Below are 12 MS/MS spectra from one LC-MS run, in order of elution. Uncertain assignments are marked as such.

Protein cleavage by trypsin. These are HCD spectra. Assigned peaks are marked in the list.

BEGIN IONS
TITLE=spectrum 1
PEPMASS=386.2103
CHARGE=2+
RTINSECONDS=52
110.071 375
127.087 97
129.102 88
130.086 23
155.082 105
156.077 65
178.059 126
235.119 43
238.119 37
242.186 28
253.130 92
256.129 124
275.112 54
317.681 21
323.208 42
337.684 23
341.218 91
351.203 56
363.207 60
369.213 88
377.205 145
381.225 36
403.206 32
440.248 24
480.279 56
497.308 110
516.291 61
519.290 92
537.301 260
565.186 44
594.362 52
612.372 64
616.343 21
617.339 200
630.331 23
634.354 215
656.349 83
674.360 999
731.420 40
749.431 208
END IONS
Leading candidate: unknown

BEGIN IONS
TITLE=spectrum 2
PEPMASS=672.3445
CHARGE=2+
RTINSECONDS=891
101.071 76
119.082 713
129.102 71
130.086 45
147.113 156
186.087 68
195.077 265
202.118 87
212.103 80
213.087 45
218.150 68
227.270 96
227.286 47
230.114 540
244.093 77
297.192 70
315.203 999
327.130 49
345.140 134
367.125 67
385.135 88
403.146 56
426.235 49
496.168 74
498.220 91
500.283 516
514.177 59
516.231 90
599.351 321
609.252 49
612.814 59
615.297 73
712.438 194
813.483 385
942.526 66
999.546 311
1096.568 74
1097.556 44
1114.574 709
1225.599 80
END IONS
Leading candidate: none found

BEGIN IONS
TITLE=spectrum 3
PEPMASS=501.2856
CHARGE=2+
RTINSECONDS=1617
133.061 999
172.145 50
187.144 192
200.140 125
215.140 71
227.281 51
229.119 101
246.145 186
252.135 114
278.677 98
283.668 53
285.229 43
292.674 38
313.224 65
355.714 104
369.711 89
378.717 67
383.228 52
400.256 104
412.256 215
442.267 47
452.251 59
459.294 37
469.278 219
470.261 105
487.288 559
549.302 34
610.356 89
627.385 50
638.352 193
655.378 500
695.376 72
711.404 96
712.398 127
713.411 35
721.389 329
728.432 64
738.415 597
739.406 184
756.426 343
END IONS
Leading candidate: unidentified

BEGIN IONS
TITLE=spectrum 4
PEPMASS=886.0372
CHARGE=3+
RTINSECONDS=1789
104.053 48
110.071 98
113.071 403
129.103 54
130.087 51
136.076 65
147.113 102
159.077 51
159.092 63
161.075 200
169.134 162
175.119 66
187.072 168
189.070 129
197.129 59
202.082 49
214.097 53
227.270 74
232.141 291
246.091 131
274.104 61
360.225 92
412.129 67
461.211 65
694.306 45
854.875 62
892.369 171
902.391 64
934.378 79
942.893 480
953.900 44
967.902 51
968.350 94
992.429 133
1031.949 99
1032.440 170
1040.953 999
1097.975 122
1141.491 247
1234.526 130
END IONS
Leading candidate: no reliable match

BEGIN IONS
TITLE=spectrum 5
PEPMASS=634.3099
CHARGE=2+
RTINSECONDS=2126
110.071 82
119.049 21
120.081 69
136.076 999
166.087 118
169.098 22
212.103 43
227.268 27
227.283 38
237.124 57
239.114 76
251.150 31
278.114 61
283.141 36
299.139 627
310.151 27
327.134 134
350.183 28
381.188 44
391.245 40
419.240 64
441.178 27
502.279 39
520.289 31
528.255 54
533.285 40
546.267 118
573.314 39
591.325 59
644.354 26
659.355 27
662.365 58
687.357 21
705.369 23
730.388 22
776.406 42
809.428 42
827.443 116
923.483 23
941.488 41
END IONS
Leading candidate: none found

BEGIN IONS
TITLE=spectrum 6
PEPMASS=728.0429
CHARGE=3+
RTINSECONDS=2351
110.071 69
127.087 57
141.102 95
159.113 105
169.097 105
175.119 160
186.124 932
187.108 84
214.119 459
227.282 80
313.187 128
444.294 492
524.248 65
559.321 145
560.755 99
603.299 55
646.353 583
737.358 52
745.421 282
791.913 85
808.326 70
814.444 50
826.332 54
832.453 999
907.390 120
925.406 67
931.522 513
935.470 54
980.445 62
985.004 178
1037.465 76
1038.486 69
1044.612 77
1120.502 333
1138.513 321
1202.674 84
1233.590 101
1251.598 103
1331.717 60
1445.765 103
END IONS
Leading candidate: unassigned

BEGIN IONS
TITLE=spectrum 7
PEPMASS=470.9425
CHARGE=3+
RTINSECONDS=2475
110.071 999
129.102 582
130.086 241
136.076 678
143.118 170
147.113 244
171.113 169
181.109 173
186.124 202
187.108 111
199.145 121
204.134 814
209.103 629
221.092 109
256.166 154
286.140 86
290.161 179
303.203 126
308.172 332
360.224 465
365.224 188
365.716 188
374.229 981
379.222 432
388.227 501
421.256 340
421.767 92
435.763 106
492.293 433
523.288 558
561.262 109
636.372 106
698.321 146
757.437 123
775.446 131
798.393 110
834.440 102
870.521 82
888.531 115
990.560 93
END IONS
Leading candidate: no confident match

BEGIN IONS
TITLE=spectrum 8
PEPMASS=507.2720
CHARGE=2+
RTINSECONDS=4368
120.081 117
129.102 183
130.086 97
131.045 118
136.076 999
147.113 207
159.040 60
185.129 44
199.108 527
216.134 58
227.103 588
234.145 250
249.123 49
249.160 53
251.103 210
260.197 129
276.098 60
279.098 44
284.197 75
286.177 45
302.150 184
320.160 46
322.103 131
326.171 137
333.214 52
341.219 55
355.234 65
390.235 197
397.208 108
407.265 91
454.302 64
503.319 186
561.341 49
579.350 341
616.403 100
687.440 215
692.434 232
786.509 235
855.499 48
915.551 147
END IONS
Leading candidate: unknown

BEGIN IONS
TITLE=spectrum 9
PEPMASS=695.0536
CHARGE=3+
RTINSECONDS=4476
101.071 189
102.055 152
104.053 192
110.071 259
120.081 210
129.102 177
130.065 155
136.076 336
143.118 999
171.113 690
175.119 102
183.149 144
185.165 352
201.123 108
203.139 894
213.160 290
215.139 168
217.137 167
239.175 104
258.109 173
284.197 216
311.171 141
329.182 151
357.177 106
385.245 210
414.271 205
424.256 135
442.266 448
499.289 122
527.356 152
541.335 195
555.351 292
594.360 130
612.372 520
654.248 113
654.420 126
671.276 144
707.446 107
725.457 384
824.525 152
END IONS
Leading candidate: no peptide assigned

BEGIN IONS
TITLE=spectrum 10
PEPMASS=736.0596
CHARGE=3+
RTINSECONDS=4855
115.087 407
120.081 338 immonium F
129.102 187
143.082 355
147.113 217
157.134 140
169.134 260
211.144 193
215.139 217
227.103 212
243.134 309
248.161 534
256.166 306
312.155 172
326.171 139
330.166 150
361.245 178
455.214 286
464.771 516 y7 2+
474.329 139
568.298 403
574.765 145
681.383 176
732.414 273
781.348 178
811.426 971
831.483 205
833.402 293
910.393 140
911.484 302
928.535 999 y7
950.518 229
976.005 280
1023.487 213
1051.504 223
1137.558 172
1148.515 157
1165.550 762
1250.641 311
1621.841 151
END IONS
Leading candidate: FDLFDGITANIALFDIHKR
Chance of being right: 20%
Could also be: VIDM(+15.99)METGSNDVLVIKANLK, probability 10%
Another sequence also explains some of the peaks.

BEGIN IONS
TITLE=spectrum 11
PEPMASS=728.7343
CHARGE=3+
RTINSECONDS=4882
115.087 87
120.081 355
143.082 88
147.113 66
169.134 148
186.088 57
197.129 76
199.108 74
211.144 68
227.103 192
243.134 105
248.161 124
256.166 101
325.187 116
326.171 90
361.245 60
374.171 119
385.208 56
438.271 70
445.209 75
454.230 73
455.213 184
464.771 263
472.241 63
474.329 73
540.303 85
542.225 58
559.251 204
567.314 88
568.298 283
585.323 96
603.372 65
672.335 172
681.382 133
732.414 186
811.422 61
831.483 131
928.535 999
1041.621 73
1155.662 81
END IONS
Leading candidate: not identified

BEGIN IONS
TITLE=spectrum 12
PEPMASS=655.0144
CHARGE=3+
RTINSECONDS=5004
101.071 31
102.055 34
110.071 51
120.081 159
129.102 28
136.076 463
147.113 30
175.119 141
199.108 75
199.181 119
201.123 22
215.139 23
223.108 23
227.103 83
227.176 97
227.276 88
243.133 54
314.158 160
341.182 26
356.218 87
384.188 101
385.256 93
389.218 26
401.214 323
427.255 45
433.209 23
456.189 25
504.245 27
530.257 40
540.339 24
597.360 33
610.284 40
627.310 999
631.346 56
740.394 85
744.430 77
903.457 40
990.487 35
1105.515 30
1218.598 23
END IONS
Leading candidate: unknown
Some peaks fit a peptide that may have been co-isolated: ILELAGFLDSYIPEPER [z=3] - y1 175.119, b2 227.176, b3 356.218, y3 401.214, y4 530.257, b5 540.339, b6 597.360, y5 627.310, y6 740.394, b7 744.430, y7 903.457, y8 990.487, y9 1105.515, y10 1218.598